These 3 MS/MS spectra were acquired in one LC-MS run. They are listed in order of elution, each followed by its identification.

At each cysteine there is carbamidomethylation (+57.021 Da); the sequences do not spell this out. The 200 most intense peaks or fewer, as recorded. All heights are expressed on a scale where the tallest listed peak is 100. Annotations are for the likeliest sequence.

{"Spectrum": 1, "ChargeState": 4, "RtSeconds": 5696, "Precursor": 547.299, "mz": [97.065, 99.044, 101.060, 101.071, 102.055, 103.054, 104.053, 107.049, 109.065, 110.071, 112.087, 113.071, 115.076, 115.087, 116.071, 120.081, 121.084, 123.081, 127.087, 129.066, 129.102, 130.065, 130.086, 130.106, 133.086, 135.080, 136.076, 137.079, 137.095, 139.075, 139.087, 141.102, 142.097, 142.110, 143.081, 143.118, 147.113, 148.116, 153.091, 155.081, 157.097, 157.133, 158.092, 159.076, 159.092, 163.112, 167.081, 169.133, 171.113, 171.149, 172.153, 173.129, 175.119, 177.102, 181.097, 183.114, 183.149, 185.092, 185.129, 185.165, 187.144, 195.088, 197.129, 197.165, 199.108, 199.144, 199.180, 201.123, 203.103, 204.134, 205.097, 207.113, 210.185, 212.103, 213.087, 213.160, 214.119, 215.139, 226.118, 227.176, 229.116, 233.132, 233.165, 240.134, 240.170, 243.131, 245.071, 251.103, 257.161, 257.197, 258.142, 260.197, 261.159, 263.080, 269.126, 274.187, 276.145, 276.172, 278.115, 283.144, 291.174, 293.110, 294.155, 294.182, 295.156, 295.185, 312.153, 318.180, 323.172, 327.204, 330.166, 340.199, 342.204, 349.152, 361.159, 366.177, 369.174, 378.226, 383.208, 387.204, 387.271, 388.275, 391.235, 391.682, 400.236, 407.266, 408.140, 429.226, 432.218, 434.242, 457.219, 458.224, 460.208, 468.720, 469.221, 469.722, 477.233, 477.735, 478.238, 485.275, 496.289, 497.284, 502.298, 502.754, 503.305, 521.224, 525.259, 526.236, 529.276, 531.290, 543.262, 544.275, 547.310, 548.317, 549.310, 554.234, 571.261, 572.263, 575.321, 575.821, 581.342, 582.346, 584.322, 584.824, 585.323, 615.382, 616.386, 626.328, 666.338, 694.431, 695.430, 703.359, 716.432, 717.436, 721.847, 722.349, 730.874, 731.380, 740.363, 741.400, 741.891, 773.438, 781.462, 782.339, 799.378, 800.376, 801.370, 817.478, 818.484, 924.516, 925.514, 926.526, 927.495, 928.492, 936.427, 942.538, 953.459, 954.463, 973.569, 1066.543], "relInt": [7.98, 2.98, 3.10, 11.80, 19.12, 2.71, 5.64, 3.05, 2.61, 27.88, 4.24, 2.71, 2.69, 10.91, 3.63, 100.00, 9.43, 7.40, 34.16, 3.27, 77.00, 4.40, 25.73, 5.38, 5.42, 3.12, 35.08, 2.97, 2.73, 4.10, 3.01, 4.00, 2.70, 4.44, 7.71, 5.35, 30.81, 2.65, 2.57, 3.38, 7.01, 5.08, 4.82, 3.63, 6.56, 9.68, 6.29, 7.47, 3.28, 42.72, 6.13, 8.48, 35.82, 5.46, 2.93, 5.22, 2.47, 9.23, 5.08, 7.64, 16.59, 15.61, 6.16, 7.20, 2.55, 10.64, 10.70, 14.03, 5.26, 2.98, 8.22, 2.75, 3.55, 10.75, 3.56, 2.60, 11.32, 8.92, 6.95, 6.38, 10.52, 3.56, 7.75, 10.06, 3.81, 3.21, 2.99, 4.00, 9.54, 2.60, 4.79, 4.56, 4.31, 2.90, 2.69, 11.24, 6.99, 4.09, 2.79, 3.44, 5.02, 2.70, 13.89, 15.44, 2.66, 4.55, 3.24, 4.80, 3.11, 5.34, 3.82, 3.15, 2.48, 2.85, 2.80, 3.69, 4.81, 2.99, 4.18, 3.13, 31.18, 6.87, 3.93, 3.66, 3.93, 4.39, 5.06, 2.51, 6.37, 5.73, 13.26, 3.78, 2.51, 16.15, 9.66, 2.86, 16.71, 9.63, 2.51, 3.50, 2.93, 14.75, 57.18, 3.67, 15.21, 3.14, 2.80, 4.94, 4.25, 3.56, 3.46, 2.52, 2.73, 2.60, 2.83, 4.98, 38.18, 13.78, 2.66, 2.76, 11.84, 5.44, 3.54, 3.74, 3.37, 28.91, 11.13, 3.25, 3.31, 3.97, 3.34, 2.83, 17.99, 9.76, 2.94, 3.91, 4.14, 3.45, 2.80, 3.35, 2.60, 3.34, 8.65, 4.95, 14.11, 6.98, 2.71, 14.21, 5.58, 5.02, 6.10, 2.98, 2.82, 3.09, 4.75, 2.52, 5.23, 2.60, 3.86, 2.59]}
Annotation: y1 = 175.119; y2 = 274.187; y3 = 387.271; y4 = 502.298; y5 = 615.382; y6 = 716.432; y7 = 817.478; y9 = 973.569; b2 = 195.088; b3 = 294.155; b4 = 457.219; b4++ = 229.116; b5 = 571.261; b7++ = 391.682; b8 = 953.459; b8++ = 477.233; b9 = 1066.543; y1-NH3 = 158.092; y2-NH3 = 257.161; y4-NH3 = 485.275; y7-H2O++ = 400.236; b3-H2O = 276.145; b5-NH3 = 554.234; b8-NH3 = 936.427; b8-NH3++ = 468.720; b9-NH3++ = 525.259; a4 = 429.226; internal GV-CO = 129.102; internal GV = 157.097; internal VT-CO = 173.129; internal FG-CO = 177.102; internal VT-H2O = 183.114; internal TT-H2O = 185.092; internal IV-CO = 185.165; internal TL-CO = 187.144; internal TL-H2O = 197.129; internal VT = 201.123; internal TT = 203.103; internal FG = 205.097; internal NP = 212.103; internal IV = 213.160; internal TL = 215.139; internal IF-CO = 233.165; internal GVT-H2O = 240.134; internal GVT = 258.142; internal IF = 261.159; internal YN = 278.115; internal TLD-H2O = 312.153; internal IFG = 318.180; internal TLD = 330.166; internal LDI = 342.204; internal PNK(carb)I = 496.289; Imm-H = 110.071; Imm-R-NH3 = 112.087; Imm-F = 120.081; Imm-Y = 136.076; Imm-F 13C = 121.084; internal GV-CO 13C = 130.106; Imm-Y 13C = 137.079; b3 13C = 295.156; y3 13C = 388.275; b4 13C = 458.224; b8-NH3++ 13C = 469.221; b8-NH3++ 13C2 = 469.722; b8++ 13C = 477.735; b8++ 13C2 = 478.238; y4 13C = 503.305; b5 13C = 572.263; y5 13C = 616.386; y6 13C = 717.436; y7 13C = 818.484; b8 13C = 954.463
Ranked matches: {"HGVYNPNK(carb)IFGVTTLDIVR": "secure, 99%"}
PTMs: carbamylation on K8
Cleavages seen: 15 of 18
Protein's organism: Homo sapiens

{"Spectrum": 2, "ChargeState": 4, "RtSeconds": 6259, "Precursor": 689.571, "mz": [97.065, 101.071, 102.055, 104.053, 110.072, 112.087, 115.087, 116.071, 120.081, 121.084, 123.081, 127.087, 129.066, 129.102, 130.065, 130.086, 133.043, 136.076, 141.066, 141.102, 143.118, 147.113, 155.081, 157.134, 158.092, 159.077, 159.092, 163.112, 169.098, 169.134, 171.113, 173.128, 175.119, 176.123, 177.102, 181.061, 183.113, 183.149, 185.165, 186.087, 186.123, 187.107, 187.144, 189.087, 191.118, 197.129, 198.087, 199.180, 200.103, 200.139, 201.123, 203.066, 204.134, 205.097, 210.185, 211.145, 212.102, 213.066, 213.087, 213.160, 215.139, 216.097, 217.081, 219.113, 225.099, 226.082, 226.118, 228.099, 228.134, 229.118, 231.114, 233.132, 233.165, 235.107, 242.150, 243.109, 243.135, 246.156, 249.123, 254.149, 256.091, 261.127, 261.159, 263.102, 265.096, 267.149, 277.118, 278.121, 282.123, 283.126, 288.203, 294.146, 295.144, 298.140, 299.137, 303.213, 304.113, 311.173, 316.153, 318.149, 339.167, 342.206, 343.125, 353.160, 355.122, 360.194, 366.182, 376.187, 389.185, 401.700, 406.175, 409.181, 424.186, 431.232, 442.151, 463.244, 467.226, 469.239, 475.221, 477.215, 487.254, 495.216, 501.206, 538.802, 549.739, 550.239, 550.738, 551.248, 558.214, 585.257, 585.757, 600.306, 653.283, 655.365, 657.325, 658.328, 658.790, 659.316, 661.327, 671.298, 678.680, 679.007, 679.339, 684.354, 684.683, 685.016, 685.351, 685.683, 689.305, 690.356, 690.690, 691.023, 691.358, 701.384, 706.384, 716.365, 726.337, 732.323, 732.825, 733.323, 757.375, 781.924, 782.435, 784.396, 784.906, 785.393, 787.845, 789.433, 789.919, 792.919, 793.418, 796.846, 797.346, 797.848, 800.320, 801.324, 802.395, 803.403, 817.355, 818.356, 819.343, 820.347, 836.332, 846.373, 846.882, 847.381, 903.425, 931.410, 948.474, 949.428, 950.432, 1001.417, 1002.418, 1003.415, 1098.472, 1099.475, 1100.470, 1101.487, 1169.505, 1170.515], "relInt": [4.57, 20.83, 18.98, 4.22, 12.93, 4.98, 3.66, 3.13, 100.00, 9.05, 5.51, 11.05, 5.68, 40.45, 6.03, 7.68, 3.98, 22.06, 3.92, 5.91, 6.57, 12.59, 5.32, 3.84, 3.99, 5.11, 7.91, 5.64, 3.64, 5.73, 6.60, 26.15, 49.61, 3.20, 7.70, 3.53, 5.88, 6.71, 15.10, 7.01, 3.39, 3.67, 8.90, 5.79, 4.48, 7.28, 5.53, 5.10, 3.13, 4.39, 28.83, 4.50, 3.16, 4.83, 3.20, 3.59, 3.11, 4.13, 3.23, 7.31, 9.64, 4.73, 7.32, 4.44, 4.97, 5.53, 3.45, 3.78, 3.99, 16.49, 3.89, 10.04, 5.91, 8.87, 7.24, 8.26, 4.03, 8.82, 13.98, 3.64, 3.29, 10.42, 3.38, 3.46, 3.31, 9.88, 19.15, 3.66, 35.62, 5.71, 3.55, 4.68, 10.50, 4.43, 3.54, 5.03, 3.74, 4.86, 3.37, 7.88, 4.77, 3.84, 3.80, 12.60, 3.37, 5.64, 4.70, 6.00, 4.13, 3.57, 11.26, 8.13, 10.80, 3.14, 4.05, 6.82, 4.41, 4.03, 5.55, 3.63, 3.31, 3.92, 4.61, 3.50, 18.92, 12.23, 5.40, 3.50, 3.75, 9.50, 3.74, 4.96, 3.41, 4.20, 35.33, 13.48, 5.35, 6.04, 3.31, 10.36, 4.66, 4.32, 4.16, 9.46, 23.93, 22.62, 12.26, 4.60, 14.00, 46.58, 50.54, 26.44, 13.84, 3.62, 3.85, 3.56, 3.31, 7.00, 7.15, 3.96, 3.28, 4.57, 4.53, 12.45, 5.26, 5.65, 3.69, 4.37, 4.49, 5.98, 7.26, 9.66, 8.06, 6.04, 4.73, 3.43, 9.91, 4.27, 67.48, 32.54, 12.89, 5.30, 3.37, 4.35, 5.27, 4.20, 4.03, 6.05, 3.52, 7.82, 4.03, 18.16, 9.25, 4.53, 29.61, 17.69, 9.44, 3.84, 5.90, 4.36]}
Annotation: y1 = 175.119; y2 = 303.213; y3 = 463.244; y4 = 600.306; y5 = 657.325; y6 = 817.355; y6++ = 409.181; b2 = 201.123; b3 = 316.153; b9 = 802.395; b10 = 949.428; y1-NH3 = 158.092; b2-H2O = 183.113; b3-H2O = 298.140; b8-H2O = 671.298; b10-H2O = 931.410; a2 = 173.128; internal GSA-H2O = 198.087; internal GSA = 216.097; internal AGL = 242.150; internal SDT = 304.113; internal GLM(ox) = 318.149; internal M(ox)LV = 360.194; internal FFA = 366.182; internal VEF = 376.187; internal AGLM(ox) = 389.185; internal EFF-H2O = 406.175; internal EFF = 424.186; internal GLM(ox)L = 431.232; Imm-E = 102.055; Imm-M = 104.053; Imm-H = 110.072; Imm-R-NH3 = 112.087; Imm-F = 120.081; Imm-C(cam) = 133.043; Imm-W = 159.092; Imm-F 13C = 121.084; y1 13C = 176.123; y5 13C = 658.328; b9 13C = 803.403; y6 13C = 818.356; b10 13C = 950.432
Ranked matches: {"ISDTGSAGLM(ox)LVEFFAPWCGHCKR": "probable, 90%"}
PTMs: oxidation on M10
Cleavages seen: 10 of 23
Protein's organism: Homo sapiens

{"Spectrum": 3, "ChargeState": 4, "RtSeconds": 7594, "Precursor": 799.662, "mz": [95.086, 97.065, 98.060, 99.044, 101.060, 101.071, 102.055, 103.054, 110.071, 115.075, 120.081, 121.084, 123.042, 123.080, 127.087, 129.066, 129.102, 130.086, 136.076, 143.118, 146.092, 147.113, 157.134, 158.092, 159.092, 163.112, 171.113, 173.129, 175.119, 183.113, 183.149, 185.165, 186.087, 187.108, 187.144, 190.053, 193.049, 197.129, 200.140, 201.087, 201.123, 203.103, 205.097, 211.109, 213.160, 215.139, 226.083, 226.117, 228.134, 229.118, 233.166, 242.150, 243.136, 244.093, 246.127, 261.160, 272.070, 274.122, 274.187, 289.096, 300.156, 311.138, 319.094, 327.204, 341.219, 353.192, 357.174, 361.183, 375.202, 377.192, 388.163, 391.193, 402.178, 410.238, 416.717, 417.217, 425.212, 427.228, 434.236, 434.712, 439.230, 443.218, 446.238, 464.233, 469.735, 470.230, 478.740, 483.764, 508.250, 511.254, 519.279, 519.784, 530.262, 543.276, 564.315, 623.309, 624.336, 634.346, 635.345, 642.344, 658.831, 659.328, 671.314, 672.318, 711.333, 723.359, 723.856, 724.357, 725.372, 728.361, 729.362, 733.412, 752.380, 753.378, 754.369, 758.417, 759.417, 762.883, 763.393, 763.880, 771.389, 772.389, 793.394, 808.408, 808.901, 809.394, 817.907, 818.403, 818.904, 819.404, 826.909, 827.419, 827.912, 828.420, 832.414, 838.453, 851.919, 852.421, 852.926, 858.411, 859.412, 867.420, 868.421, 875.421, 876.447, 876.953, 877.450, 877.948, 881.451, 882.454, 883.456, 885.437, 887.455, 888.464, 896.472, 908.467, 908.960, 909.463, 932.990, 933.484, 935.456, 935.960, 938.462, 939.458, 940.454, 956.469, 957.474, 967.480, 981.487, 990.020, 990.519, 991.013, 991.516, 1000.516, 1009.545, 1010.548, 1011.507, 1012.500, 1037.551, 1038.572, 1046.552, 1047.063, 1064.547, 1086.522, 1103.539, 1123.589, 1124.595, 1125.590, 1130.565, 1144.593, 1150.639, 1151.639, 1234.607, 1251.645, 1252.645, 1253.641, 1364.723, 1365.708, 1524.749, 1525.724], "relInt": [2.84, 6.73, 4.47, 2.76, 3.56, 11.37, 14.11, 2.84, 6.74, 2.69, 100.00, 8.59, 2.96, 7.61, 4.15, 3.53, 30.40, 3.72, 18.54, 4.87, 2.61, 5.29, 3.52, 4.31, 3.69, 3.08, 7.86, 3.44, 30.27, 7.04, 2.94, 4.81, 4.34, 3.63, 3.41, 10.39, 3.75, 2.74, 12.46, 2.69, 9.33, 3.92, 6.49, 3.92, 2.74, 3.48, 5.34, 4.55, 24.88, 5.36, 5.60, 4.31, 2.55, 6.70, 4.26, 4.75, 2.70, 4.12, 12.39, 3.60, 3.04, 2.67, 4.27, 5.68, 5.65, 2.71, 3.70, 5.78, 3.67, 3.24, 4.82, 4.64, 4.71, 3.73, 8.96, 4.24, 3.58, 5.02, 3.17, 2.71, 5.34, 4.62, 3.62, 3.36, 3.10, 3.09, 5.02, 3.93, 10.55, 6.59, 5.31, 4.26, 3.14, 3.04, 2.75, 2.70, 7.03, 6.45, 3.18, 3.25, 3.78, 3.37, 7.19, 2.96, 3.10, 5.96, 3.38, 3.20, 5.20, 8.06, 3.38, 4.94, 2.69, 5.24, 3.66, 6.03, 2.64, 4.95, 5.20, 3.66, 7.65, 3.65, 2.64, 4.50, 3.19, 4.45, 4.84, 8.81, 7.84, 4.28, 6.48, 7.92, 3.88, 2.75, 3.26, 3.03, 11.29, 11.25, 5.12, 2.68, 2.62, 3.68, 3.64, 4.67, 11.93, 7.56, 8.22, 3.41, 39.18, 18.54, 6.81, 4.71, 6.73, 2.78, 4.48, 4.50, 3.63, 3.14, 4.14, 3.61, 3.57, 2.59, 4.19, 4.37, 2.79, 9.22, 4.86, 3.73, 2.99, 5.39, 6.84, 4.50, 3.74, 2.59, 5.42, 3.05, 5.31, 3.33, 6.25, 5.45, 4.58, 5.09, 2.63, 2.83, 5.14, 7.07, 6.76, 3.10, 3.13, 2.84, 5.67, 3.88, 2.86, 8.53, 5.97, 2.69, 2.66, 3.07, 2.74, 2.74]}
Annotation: y1 = 175.119; y3 = 361.183; y4 = 508.250; y5 = 671.314; y7 = 881.451; y8 = 1009.545; y9 = 1123.589; y9+++ = 375.202; y10 = 1251.645; y11 = 1364.723; y12 = 1524.749; y12++ = 762.883; y13++ = 826.909; y14++ = 876.447; y15++ = 932.990; y16++ = 990.020; y17++ = 1046.552; b2 = 229.118; b6 = 642.344; b7 = 771.389; b8 = 885.437; b8++ = 443.218; b9 = 956.469; b9++ = 478.740; b10 = 1103.539; b23+++ = 896.472; y1-NH3 = 158.092; y13-H2O++ = 817.907; y13-NH3++ = 818.403; y17-H2O++ = 1037.551; b2-H2O = 211.109; b5-H2O = 511.254; b6-H2O = 624.336; b7-H2O = 753.378; b7-NH3 = 754.369; b7-H2O++ = 377.192; b8-H2O = 867.420; b9-H2O = 938.462; b9-H2O++ = 469.735; b14-NH3++ = 763.393; b15-NH3++ = 827.419; a1 = 102.055; a2 = 201.123; internal LV-CO = 185.165; internal NA = 186.087; internal LN-CO = 200.140; internal LV = 213.160; internal LE-CO = 215.139; internal EN-H2O = 226.083; internal LN = 228.134; internal FL-CO = 233.166; internal IQ = 242.150; internal LE = 243.136; internal EN = 244.093; internal CI-CO = 246.127; internal FL = 261.160; internal CI = 274.122; internal QC = 289.096; internal YF = 311.138; internal NLV = 327.204; internal LNL = 341.219; internal LEN = 357.174; internal VQC = 388.163; internal QCI = 402.178; internal NAFL = 446.238; Imm-Q = 101.071; Imm-F = 120.081; Imm-Y = 136.076; Imm-F 13C = 121.084; y5 13C = 672.318; b7 13C = 772.389; y13-NH3++ 13C = 818.904; y13-NH3++ 13C2 = 819.404; b8-H2O 13C = 868.421; y14++ 13C = 876.953; y14++ 13C2 = 877.450; y14++ 13C3 = 877.948; y7 13C = 882.454; y7 13C2 = 883.456; y15++ 13C = 933.484; b9-H2O 13C = 939.458; b9-H2O 13C2 = 940.454; b9 13C = 957.474; y16++ 13C = 990.519; y16++ 13C2 = 991.013; y16++ 13C3 = 991.516; y8 13C = 1010.548; y17++ 13C = 1047.063; y9 13C = 1124.595; y9 13C2 = 1125.590; y10 13C = 1252.645; y10 13C2 = 1253.641
Ranked matches: {"EVKGDLENAFLNLVQCIQNKPLYFADR at M+1": "probable, 90%"}
PTMs: only the fixed ones
Cleavages seen: 20 of 26
Protein's organism: Homo sapiens

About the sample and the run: The sample derives from Homo sapiens. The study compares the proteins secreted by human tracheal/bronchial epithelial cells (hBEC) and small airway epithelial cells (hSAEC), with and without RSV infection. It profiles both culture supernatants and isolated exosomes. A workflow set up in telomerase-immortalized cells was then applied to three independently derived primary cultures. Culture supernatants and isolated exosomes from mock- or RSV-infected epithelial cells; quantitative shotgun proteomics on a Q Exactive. Protease used: trypsin. These are HCD spectra.